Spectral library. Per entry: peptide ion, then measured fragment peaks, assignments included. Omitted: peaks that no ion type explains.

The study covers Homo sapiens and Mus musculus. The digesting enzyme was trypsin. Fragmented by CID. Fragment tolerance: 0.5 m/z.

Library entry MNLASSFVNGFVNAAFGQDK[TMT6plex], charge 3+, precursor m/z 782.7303
676.32=1.000 [y4];823.47=0.960 [y5];749.07=0.640 [y12²⁺];762.73=0.627 [b15²⁺];727.20=0.546 [b14²⁺];376.36=0.296 [y1];894.49=0.273 [y6];836.02=0.270 [b16²⁺]
491.41=0.270 [y2];540.50=0.254 [y8²⁺];677.34=0.253 [y4 isotope];412.38=0.236 [y5²⁺ or b4-H2O];430.32=0.215 [b4];915.89=0.210 [y15²⁺];619.34=0.195 [y3];864.84=0.186 [b17²⁺]
734.25=0.168 [b7-NH3];691.27=0.152 [b13²⁺];663.60=0.147 [y10²⁺];447.86=0.129 [y6²⁺];965.32=0.122 [y7];1267.49=0.119 [b12]
ID confidence: 99%

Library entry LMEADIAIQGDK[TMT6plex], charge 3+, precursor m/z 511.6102
548.27=1.000 [y3];338.66=0.930 [y4²⁺];493.38=0.870 [b9²⁺];429.24=0.805 [b8²⁺];744.32=0.579 [b7];857.44=0.563 [b8];491.20=0.213 [y2];376.31=0.208 [y1]
274.74=0.177 [y3²⁺];445.14=0.162 [b4];676.33=0.161 [y4];245.06=0.158 [b2];395.29=0.146 [y5²⁺];521.90=0.124 [b10²⁺];374.10=0.119 [b3];487.34=0.113 [y7²⁺]
372.73=0.108 [b7²⁺];673.34=0.102 [b6];677.26=0.044 [y4 isotope]
ID confidence: 99%